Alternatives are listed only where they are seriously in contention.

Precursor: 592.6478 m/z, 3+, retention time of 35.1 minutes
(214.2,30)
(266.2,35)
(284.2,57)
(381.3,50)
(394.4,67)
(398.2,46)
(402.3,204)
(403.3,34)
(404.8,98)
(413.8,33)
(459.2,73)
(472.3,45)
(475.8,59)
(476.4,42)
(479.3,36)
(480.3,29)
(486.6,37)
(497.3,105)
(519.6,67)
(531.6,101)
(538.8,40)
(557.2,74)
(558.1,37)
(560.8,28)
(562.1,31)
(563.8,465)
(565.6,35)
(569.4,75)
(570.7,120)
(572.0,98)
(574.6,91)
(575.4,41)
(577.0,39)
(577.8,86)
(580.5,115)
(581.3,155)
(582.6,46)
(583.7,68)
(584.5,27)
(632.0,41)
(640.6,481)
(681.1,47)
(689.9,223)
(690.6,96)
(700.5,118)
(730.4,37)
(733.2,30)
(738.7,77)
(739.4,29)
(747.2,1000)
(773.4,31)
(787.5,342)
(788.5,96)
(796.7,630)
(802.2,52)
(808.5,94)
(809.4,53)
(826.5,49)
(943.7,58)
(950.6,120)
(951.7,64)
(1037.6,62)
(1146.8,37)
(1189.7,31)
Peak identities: y4 at 402.3; y6 +IK(cam) at 700.5; y7 +S at 787.5; y7^2 at 394.4; y8 +Y at 950.6; y8^2 at 475.8; y9 +S at 1037.6; y11^2 +NQ at 640.6; y12^2 +V at 689.9; y13^2 +N at 747.2; y14^2 +V at 796.7; y14^3 at 531.6; y15^3 +P at 563.8; b3 +SPV at 284.2; b4 +N at 398.2; b5 +V at 497.3; b7 +NQ at 739.4; b8 +S at 826.5; b8^2 at 413.8; b10^2 +YS at 538.8; b11 +I at 1189.7; y5-H2O at 569.4; y10-H2O^2 at 574.6; b3-H2O at 266.2; b4-NH3 at 381.3; b5-H2O at 479.3; b8-H2O^2 at 404.8; y4 M+1 at 403.3; y7 M+1 at 788.5; y8 M+1 at 951.7
Assignment: SPVNVNQSYSIK(cam)PGTK
Match probability: 70%

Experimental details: The biological material was derived from Staphylococcus aureus subsp. aureus str. Newman. Sample conditions: strain: Newman; material: cells; medium: chemically defined medium without methionine; treatment: methionine addition after methionine deprivation; dose: 10 mM methionine; time: 240 min after methionine addition; method: Orbitrap Elite, label-free. Protease used: trypsin. Fragmentation | CID. Low-resolution MS/MS; allow 0.5 m/z on fragment masses.